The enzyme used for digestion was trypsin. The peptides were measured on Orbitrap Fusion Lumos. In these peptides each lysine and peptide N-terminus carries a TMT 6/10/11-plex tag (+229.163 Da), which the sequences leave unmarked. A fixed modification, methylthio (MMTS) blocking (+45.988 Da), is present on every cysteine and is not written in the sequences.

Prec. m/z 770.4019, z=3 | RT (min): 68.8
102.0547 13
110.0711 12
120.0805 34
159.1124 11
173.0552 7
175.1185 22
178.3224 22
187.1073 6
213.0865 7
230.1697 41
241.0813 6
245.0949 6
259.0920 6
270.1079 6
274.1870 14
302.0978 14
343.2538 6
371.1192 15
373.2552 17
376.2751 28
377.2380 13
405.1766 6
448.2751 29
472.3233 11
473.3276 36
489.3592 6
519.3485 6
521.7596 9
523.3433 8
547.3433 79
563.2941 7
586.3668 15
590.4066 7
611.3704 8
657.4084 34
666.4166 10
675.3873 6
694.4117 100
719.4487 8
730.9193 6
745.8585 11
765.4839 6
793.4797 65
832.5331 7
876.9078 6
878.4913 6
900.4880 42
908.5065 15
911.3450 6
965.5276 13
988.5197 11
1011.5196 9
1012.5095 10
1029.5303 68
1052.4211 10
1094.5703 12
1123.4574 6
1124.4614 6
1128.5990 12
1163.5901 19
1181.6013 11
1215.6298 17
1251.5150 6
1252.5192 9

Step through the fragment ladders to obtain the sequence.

The precursor has m/z 770.4019 and charge 3+, which gives a neutral mass of 2308.184 Da.

y fragments, read from the C-terminus, starting with one water and one proton (19.018):
y1 175.1185: +156.1007 = R
y2 274.1870: +99.0685 = V
y3 373.2552: +99.0682 = V
y4 472.3233: +99.0681 = V
y5 586.3668: +114.0435 = N
y6 657.4084: +71.0416 = A
y8 900.4880: +243.0796 = a gap that may be D + Q, or E + N (this step gives no order)
y9 1029.5303: +129.0423 = E
y10 1128.5990: +99.0687 = V
y11 1215.6298: +87.0308 = S
From the last y ion to the whole peptide (MH+): 1093.56 = a gap that this step does not resolve

b ladder, read from the N-terminal end, beginning with a proton (1.007):
b1 377.2380: +376.2307 = F with the terminal +229.16
b2 448.2751: +71.0371 = A
b3 547.3433: +99.0682 = V
b4 694.4117: +147.0684 = F
b5 793.4797: +99.0680 = V
b6 908.5065: +115.0268 = perhaps D
b7 965.5276: +57.0211 = G
b8 1094.5703: +129.0427 = E
b9 1181.6013: +87.0310 = S

These singly charged ions give only part of the sequence: FAVFV[gap 115.0268]GESVE[gap 243.0796]ANVVVR.

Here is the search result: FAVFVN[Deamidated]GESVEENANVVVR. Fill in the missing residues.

N[Deamidated] accounts for the 115.0268 gap (calc. 115.027).
EN accounts for the 243.0796 gap (calc. 243.086).
Whole peptide: calculated 2308.190 Da, measured 2308.184.

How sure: 99%
What each peak is:
102.0547 → imm(E)
120.0805 → imm(F)
159.1124 → internal SV-CO
173.0552 → internal N[Deamidated]G
175.1185 → y1
187.1073 → internal SV
230.1697 → cleaved tag
241.0813 → internal EE-H2O
259.0920 → internal EE
274.1870 → y2
302.0978 → internal N[Deamidated]GE
373.2552 → y3
377.2380 → b1
448.2751 → b2
472.3233 → y4
519.3485 → a3
547.3433 → b3
586.3668 → y5
657.4084 → y6
666.4166 → a4
694.4117 → b4
765.4839 → a5
793.4797 → b5
900.4880 → y8
908.5065 → b6
965.5276 → b7
1011.5196 → y9-H2O
1012.5095 → y9-NH3
1029.5303 → y9
1094.5703 → b8
1128.5990 → y10
1163.5901 → b9-H2O
1181.6013 → b9
1215.6298 → y11